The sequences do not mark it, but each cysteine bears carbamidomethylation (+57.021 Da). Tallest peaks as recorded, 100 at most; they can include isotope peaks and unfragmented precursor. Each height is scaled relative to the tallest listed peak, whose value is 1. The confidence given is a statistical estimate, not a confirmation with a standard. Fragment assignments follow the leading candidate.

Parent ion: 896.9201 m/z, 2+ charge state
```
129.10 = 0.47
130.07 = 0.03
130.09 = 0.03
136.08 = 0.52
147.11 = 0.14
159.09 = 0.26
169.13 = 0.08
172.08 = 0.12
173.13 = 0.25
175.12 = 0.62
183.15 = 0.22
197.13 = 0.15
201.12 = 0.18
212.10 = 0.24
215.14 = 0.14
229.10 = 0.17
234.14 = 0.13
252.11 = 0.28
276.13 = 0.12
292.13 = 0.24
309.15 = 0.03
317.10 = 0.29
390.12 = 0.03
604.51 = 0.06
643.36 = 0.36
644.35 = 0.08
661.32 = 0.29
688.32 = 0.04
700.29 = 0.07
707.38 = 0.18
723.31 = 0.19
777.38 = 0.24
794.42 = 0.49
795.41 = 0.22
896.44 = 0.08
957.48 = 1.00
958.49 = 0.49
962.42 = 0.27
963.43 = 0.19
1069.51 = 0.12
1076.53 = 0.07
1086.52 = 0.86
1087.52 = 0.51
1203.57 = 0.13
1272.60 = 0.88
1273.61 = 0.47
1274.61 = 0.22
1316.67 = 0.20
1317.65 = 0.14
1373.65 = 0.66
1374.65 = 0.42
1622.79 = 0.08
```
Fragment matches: 175.12 y1 | 707.38 y6 | 794.42 y7 | 957.48 y8 | 1086.52 y9 | 1272.60 y10 | 1373.65 y11 | 292.13 b3 | 777.38 y7-NH3 | 276.13 int FQ | 136.08 immonium Y | 159.09 immonium W | 958.49 y8 M+1 | 1087.52 y9 M+1 | 1273.61 y10 M+1 | 1274.61 y10 M+2 | 1374.65 y11 M+1
Likeliest peptide: SGFQTWEYSSNFALR (confidence 0.99)
Modifications: none; Formula: C82H113N21O25; Calculated mass: 1791.8216 Da; Explained intensity: 59%; Backbone bonds with an ion: 8 of 14; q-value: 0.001; Neutral mass: 1791.826 Da; Order not fixed by the main ion series: S1-F3, S10-L14

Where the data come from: Organism: Arabidopsis thaliana. Sample details: strain: Col-0; material: roots; treatment: naphthyl acetic acid; dose: 5 µM; time: 3 days after treatment (17 days growth); medium: 0.3x Murashige and Skoog, 1% sucrose, liquid; extract: anti-GFP co-immunoprecipitation of crosslinked microsomes. Cleaved with trypsin. The instrument was Q Exactive.